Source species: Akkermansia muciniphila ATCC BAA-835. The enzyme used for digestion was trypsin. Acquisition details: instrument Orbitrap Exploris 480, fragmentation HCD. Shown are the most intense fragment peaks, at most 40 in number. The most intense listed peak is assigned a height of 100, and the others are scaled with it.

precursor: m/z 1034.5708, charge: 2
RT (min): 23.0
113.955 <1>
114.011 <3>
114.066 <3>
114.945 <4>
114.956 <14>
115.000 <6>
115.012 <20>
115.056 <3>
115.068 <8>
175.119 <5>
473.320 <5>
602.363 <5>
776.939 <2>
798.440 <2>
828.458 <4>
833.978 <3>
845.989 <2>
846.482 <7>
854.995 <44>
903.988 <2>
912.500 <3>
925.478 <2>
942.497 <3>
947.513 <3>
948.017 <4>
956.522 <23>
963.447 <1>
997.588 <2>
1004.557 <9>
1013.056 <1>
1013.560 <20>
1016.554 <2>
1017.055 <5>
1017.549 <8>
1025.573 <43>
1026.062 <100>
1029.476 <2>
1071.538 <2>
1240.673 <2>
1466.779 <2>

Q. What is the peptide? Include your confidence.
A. MLDIRVIRENPEEVKAR 0.99

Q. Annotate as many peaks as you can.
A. 175.119 (y1); 473.320 (y4); 602.363 (y5); 798.440 (y13++); 828.458 (y7); 845.989 (y14-H2O++); 846.482 (y14-NH3++); 854.995 (y14++); 903.988 (y15-NH3++); 912.500 (y15++); 925.478 (y8-NH3); 942.497 (y8); 947.513 (b16++); 948.017 (b16++ 13C); 997.588 (b8); 1025.573 (p-H2O++); 1026.062 (p-NH3++); 1071.538 (y9); 1240.673 (b10); 1466.779 (b12)

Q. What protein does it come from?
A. Serine--tRNA ligase (serS, B2UPP6), residues 1 to 17.